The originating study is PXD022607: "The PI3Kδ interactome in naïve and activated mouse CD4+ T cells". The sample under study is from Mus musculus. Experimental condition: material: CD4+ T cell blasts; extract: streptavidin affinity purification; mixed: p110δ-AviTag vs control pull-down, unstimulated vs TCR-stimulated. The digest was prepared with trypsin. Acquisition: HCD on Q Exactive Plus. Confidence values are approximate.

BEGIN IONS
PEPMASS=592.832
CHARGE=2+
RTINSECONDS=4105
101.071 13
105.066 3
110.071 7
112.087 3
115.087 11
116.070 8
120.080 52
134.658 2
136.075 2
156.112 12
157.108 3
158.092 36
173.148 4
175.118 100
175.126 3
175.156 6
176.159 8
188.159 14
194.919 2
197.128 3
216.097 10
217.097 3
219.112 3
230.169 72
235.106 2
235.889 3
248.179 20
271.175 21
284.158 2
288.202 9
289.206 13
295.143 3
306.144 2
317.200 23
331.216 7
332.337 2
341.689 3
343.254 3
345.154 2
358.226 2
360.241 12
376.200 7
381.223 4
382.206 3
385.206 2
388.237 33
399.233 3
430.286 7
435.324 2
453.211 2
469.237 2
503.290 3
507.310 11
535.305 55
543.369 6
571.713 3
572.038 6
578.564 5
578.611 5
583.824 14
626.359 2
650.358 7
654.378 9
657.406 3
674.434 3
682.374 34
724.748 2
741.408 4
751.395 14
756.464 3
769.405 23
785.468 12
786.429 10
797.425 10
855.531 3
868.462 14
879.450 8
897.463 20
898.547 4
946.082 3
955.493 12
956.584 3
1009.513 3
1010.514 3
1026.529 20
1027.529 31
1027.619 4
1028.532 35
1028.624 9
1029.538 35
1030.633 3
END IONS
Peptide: (tmt)-SAFFSQLR (confidence 0.99)
Elemental formula: C52[13C]4H86N13[15N]O14
Theoretical neutral mass: 1183.6552 Da
Share of listed intensity explained: 62%
Cleavages seen: 7 of 7
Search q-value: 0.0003
Species: Mus musculus
Measured neutral mass: 1183.649 Da
Ions assigned:
  101.07 imm Q
  112.09 imm R-NH3
  120.08 imm F
  157.11 y1-H2O
  158.09 y1-NH3
  175.12 y1
  216.10 int(SQ)
  217.10 int(FS-H2O)
  219.11 int(AF)
  230.17 whole tag
  235.11 int(FS)
  271.18 y2-NH3
  288.20 y2
  289.21 a1
  295.14 int(FF)
  317.20 b1
  360.24 a2
  388.24 b2
  399.23 y3-NH3
  453.21 int(AFFS)
  503.29 y4
  507.31 a3
  535.31 b3
  583.82 parent-H2O++
  650.36 y5
  654.38 a4
  682.37 b4
  741.41 a5
  751.40 b5-H2O
  769.41 b5
  797.43 y6
  868.46 y7
  879.45 b6-H2O
  897.46 b6